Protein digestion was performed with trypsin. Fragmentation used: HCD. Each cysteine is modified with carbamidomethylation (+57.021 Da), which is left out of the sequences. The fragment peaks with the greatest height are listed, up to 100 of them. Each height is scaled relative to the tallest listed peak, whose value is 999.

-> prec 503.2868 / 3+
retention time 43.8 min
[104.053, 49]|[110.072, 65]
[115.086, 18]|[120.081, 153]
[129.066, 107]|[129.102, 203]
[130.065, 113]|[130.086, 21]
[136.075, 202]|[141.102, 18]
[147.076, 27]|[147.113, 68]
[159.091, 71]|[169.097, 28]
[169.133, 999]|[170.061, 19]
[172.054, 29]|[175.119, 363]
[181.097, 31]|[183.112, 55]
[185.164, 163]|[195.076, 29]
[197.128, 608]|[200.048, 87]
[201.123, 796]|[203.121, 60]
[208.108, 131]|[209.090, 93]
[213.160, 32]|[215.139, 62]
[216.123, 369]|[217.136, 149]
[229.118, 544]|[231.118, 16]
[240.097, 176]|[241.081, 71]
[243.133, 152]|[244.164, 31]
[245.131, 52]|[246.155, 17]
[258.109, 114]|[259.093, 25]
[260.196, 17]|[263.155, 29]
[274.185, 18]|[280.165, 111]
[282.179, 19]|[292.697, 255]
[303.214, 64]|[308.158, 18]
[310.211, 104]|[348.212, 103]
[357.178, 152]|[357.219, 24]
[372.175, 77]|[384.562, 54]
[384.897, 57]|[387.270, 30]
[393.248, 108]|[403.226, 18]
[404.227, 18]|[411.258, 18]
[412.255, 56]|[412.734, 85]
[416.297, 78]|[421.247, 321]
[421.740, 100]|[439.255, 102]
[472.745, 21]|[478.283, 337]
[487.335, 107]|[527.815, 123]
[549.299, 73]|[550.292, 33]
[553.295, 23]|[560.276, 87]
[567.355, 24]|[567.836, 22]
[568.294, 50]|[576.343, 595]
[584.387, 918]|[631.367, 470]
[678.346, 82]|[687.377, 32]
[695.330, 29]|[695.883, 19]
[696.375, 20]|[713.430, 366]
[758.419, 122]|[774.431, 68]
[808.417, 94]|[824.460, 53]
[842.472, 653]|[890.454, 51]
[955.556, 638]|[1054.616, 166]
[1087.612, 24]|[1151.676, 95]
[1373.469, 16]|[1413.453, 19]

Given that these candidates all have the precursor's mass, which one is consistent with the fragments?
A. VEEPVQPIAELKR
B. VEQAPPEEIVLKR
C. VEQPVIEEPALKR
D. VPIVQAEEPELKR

C fits best. b and y ion matches: 4 for A, 7 for B, 19 for C and 6 for D.

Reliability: almost certain, 99%
Marked peaks: [(175.119, "y1"), (303.214, "y2"), (416.297, "y3"), (487.335, "y4"), (584.387, "y5"), (292.697, "y5 2+"), (713.430, "y6"), (357.219, "y6 2+"), (842.472, "y7"), (421.740, "y7 2+"), (955.556, "y8"), (478.283, "y8 2+"), (1054.616, "y9"), (527.815, "y9 2+"), (1151.676, "y10"), (576.343, "y10 2+"), (384.562, "y10 3+"), (229.118, "b2"), (357.178, "b3"), (553.295, "b5"), (348.212, "y6-H2O 2+"), (824.460, "y7-H2O"), (412.734, "y7-H2O 2+"), (631.367, "y11-H2O 2+"), (695.883, "y12-H2O 2+"), (696.375, "y12-NH3 2+"), (201.123, "a2"), (141.102, "int(PA-CO)"), (169.097, "int(PA)"), (169.133, "int(PV-CO)"), (185.164, "int(VI-CO)"), (197.128, "int(PV)"), (213.160, "int(VI)"), (215.139, "int(IE-CO)"), (240.097, "int(EQ-H2O)"), (241.081, "int(EE-H2O)"), (243.133, "int(IE)"), (258.109, "int(EQ)"), (259.093, "int(EE)"), (282.179, "int(PAL)"), (310.211, "int(PVI)"), (372.175, "int(IEE)"), (439.255, "int(PVIE)"), (568.294, "int(PVIEE)"), (384.897, "y10 3+ iso1")]